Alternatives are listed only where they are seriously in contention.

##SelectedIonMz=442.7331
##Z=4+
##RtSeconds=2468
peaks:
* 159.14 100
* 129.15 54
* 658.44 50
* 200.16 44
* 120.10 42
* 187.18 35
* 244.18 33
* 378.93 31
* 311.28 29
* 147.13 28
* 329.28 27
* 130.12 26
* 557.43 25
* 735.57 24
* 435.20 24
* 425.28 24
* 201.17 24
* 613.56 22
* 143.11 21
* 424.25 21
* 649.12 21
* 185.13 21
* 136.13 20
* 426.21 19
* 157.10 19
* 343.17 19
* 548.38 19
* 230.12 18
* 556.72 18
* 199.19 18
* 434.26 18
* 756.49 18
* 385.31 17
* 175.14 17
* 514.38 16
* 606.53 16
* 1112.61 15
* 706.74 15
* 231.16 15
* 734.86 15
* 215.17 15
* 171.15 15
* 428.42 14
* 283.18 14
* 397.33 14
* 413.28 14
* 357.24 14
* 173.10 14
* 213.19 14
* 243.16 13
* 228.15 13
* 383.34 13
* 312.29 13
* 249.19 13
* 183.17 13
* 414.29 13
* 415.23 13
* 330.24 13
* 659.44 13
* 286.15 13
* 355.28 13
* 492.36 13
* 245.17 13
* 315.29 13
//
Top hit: SVLGDAIEDYKNSTKK, 99%
Mods: none
Formula: C76H126N20O28
Bond coverage: 8 of 15
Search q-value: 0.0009
Protein: Vacuolar ATP synthase subunit E (A0A913WTK4)
Observed mass: 1766.903 Da
Residues the ladder does not order: S1-V2, D9-K15
Identified fragments: 147.13 -> y1, 492.36 -> y8 2+, 1112.61 -> y9, 556.72 -> y9 2+, 613.56 -> y10 2+, 649.12 -> y11 2+, 706.74 -> y12 2+, 734.86 -> y13 2+, 187.18 -> b2, 357.24 -> b4, 129.15 -> y1-H2O, 159.14 -> a2, 136.13 -> Imm-Y

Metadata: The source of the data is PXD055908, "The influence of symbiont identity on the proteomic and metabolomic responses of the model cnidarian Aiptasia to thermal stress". Species of origin: Exaiptasia diaphana. Protease used: trypsin. Instrument = Orbitrap Fusion Lumos; fragmentation = HCD. The fragment scans are low resolution (about ±0.5 m/z).